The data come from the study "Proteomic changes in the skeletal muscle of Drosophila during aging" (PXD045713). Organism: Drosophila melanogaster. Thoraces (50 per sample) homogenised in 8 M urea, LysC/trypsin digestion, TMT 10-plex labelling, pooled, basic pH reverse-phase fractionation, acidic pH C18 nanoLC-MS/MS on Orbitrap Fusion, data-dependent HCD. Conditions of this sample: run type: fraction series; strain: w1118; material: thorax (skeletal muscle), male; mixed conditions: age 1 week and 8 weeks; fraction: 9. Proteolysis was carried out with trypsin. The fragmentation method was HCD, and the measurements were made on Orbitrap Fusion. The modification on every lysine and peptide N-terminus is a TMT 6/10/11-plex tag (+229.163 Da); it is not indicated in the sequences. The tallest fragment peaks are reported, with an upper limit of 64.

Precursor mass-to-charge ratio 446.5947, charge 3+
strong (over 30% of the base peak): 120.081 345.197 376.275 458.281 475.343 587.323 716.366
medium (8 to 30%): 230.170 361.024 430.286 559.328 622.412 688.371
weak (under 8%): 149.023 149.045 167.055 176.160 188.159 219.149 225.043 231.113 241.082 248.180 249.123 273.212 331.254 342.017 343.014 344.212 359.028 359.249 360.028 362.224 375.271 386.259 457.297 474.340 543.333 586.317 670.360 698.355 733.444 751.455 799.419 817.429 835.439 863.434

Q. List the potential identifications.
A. DIEEFVK
Match probability: 0.99

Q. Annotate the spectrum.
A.
376.28: y1
120.08: Imm-F
716.37: b4
587.32: b3
475.34: y2
345.20: b1
458.28: b2
688.37: a4
430.29: a2
230.17: intact tag
559.33: a3
622.41: y3
835.44: a5
863.43: b5
359.25: y1-17
698.36: b4-18
751.46: y4
733.44: y4-18